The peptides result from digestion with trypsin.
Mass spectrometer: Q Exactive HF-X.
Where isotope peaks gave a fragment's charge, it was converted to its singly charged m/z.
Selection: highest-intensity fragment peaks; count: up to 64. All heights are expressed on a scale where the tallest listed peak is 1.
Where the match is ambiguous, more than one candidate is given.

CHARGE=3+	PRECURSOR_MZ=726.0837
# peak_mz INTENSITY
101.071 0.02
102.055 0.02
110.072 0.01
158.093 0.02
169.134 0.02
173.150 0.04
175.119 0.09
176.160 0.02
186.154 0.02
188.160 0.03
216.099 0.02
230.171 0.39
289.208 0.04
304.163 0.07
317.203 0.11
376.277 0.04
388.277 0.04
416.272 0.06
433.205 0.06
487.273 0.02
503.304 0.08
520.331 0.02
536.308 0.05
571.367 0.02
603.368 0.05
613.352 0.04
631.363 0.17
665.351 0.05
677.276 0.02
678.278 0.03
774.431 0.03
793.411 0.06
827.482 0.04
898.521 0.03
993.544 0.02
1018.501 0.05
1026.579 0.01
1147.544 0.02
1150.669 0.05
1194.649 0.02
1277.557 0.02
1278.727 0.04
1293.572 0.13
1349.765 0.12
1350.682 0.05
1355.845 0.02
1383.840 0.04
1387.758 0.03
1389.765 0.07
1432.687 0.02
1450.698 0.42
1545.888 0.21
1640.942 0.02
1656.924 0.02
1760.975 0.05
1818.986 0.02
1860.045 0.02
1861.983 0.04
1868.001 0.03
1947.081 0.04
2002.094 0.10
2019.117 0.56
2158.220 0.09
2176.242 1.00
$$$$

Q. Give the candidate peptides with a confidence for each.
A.
- [TMT6plex]-SVSQPVAQK[TMT6plex]QEC[Carbamidomethyl]K[TMT6plex] 99%

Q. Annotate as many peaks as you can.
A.
2176.242,precursor
230.171,whole tag
1545.888,y9
631.363,b4
1349.765,y7
317.203,b1
503.304,b3
416.272,b2
793.411,y4
603.368,a4
1760.975,y11
536.308,y2
1150.669,y5
665.351,y3
613.352,b4-18
388.277,a2
1278.727,y6
376.277,y1
289.208,a1
1383.840,b9
827.482,b6
898.521,b7
102.055,immonium E
1860.045,y12
101.071,immonium Q
1355.845,a9
1640.942,b11
1656.924,y10-17
1026.579,b8

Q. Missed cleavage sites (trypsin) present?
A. Total missed: 1 (after K9).

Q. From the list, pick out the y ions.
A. y1, y2, y3, y4, y5, y6, y7, y9, y11 and y12.

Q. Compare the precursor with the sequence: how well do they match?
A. Calculated m/z 726.0836 implies an error of +0.1 ppm.

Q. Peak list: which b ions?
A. b1, b2, b3, b4, b6, b7, b8, b9 and b11.